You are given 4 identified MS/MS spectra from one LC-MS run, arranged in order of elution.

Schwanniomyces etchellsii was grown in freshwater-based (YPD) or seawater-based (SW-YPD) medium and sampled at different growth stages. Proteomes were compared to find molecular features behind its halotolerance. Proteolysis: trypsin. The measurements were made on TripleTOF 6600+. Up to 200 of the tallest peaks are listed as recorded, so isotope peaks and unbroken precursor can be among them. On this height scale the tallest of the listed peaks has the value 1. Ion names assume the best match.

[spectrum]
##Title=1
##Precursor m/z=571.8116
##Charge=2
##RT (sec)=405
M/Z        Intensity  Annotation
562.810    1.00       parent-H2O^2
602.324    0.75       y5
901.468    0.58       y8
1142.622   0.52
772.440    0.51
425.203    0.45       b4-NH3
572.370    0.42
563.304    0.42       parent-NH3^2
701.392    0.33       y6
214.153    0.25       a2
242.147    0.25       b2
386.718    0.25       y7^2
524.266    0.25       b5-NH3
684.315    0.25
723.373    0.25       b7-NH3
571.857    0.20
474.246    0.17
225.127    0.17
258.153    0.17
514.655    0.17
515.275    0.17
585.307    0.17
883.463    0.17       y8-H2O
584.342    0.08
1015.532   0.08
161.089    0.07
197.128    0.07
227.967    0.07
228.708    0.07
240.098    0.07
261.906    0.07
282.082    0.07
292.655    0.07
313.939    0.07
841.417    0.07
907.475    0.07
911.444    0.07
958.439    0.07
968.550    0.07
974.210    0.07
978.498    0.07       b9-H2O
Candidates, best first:
1. QLEAVQAQQK, fairly high, 90%

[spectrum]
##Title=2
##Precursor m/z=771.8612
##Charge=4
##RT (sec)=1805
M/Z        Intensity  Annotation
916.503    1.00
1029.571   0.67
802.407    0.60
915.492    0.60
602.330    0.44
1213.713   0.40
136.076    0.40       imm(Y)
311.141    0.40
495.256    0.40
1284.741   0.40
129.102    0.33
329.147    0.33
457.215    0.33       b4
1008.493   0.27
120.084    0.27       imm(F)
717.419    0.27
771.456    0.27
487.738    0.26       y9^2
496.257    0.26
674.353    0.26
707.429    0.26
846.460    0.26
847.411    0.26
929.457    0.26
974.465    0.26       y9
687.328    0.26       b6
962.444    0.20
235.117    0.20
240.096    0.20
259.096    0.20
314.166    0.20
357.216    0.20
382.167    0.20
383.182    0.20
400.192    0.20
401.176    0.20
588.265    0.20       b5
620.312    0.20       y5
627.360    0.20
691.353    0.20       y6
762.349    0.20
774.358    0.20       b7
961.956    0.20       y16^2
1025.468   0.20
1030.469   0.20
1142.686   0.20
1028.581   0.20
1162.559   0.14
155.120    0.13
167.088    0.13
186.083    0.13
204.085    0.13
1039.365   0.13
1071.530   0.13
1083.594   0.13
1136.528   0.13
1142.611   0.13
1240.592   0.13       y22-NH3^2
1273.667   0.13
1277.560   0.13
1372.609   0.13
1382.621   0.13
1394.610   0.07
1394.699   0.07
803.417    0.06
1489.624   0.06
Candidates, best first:
1. GHYVMVSPGYAMVNDRWFPDAASFNPR, fairly high, 90%

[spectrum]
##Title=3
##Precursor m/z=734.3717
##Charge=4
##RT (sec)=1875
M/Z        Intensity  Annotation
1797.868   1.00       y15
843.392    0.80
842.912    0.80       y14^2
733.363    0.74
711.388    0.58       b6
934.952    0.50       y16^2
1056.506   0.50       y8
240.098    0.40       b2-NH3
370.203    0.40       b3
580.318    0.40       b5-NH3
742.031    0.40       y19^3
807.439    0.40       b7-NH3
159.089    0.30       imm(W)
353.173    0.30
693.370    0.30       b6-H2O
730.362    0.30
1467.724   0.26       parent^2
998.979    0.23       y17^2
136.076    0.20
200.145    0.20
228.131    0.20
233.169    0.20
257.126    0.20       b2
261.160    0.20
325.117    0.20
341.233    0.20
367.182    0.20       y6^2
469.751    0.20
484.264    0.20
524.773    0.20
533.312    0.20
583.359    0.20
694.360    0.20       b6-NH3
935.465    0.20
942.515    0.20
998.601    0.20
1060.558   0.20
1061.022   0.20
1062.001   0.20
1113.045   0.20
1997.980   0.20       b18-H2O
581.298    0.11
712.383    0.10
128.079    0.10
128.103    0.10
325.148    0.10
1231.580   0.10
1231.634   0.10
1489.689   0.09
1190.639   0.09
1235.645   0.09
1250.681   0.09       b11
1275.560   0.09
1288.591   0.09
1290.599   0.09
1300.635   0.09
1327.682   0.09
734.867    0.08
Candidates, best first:
1. QQLNININQAINEAAKDHWGVEC[Carbamidomethyl]LR, fairly high, 90%

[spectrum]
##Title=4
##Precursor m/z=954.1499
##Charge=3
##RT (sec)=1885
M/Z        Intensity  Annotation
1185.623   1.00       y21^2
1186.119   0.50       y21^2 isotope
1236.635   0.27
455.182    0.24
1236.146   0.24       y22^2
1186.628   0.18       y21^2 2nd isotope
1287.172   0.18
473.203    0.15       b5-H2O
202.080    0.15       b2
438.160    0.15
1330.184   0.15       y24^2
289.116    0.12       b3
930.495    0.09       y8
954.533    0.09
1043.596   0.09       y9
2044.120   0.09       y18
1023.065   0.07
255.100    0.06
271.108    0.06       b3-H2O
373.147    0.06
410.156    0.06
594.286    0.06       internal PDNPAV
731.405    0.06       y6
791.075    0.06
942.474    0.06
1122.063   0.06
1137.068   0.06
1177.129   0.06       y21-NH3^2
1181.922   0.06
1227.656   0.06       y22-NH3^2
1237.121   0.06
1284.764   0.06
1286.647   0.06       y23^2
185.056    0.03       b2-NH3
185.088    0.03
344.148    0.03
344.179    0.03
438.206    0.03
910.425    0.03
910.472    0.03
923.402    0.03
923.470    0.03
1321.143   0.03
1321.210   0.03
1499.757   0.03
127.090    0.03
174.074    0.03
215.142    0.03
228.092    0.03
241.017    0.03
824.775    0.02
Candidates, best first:
1. SNSTTPDNPAVYTEVQLIQAGIEREK, fairly high, 90%